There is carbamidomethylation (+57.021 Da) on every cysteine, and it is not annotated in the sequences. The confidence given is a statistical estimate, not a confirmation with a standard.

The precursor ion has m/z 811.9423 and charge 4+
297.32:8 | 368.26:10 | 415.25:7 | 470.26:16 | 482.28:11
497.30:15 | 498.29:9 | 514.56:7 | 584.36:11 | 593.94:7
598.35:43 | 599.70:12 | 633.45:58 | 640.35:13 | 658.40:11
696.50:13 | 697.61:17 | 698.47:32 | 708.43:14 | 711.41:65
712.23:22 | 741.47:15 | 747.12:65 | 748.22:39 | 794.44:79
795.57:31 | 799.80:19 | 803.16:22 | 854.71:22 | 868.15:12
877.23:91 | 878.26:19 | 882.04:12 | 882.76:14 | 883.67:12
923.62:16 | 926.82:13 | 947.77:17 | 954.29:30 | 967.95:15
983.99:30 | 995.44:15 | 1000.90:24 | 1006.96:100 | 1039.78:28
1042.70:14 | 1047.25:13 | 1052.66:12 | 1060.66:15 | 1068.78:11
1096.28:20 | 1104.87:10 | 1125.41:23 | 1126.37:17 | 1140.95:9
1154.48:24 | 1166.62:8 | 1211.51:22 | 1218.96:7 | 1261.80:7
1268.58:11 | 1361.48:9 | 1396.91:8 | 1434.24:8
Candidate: NIPGVQVTTAQGLNVLDITNADSLVITEAAAK[Label:13C(6)15N(2)], probability 0.90
Mods: a heavy SILAC label on K32
Calculated mass: 3243.7442 Da
Mass error: -1.3 ppm
Backbone bonds with an ion: 14 of 31
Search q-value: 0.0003
Protein match: Large ribosomal subunit protein uL4 (rplD, A6QJ91)
Residues: 169-200
Precursor neutral mass: 3243.740 Da
Order not shown by the fragments: N1-V7, T9-Q11, L16-T19, N20-A21, D22-S23, L24-V25, A29-K32
Annotated peaks: 368.26 = y4; 497.30 = y5; 598.35 = y6; 711.41 = y7; 923.62 = y9; 1125.41 = y11; 877.23 = y17++; 926.82 = y18++; 983.99 = y19++; 1068.78 = y21++; 1218.96 = y24++; 708.43 = b7; 1166.62 = b12; 747.12 = b15++; 967.95 = b19++; 1060.66 = b21++; 868.15 = y17-H2O++; 1261.80 = b13-H2O; 794.44 = b16-H2O++; 712.23 = y7 isotope; 1126.37 = y11 isotope

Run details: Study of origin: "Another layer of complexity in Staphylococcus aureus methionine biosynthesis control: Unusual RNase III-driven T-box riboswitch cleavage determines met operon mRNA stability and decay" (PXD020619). The sample was obtained from Staphylococcus aureus subsp. aureus str. Newman. Sample conditions: strain: Newman; material: cells; medium: chemically defined medium without methionine; treatment: methionine addition after methionine deprivation; dose: 10 mM methionine. Digestion enzyme: trypsin. Fragments were measured at unit resolution, so match them within 0.5 m/z.